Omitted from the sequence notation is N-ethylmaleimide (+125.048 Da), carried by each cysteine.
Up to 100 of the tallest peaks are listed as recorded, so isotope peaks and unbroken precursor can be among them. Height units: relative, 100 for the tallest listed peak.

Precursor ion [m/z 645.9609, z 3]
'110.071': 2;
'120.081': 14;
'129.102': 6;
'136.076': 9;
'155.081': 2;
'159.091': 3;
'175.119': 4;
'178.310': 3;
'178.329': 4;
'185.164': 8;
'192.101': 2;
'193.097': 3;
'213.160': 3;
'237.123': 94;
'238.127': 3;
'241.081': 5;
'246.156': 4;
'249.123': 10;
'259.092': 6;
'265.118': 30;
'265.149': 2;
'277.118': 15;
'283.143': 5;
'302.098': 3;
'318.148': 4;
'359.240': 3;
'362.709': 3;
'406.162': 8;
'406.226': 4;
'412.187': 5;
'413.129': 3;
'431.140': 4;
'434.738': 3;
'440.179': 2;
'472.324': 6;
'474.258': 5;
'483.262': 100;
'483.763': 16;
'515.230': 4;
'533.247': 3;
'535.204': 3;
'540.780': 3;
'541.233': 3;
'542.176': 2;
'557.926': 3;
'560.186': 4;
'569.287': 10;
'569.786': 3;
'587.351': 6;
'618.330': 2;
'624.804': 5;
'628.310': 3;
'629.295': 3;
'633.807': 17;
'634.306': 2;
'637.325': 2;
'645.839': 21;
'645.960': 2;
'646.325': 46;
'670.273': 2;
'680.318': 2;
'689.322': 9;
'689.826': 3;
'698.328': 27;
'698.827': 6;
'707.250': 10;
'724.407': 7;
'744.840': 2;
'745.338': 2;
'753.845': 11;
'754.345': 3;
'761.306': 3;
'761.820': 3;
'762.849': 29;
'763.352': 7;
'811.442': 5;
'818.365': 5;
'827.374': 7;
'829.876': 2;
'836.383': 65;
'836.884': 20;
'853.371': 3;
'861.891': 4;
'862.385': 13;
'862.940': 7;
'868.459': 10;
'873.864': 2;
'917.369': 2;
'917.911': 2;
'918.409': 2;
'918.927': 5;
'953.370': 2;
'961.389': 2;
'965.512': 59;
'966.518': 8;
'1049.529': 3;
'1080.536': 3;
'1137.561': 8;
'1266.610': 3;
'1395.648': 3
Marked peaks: Imm-H 110.071, Imm-F 120.081, Imm-Y 136.076, int(PG) 155.081, y1 175.119, a2 237.123, a2+i 238.127, int(EE-18) 241.081, y2 246.156, int(FE-28) 249.123, int(EE) 259.092, b2 265.118, int(FE) 277.118, int(EGD) 302.098, y3 359.240, y6(2+) 362.709, int(FEE) 406.162, y7(2+) 406.226, b3 412.187, int(EEGD) 431.140, y8(2+) 434.738, int(YFE) 440.179, y4 472.324, y9-18(2+) 474.258, y9(2+) 483.262, y9(2+)+i 483.763, int(FEEE) 535.204, y10(2+) 540.780, b4 541.233, y15(3+) 557.926, y11(2+) 569.287, y11(2+)+i 569.786, y5 587.351, y12-18(2+) 624.804, y12(2+) 633.807, y12(2+)+i 634.306, precursor(3+) 645.960, b5 670.273, y13-18(2+) 689.322, y13-18(2+)+i 689.826, y13(2+) 698.328, y13(2+)+i 698.827, y6 724.407, y14-18(2+) 753.845, y14-18(2+)+i 754.345, y14(2+) 762.849, y14(2+)+i 763.352, y7 811.442, y15-18(2+) 827.374, y15(2+) 836.383, y15(2+)+i 836.884, y8 868.459, y16(2+) 917.911, y16(2+)+i 918.409, y9 965.512, y9+i 966.518, y10 1080.536, y11 1137.561, y12 1266.610, y13 1395.648
Peptide call: TYFEEEGDPGSHDLLAR [confident]
Mods: none | Theoretical neutral mass: 1934.8646 Da | Error: -1.9 ppm | Bond coverage: 16 of 16 | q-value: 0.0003 | Precursor neutral mass: 1934.861 Da

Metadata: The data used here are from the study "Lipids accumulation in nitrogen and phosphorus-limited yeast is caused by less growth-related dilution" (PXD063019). The study covers Yarrowia lipolytica and Rhodotorula toruloides. The sample: strain: IFO0880; material: cells; method: label-free data-dependent acquisition, Orbitrap Fusion Lumos. Digestion was done with trypsin. Ion dissociation was performed by HCD.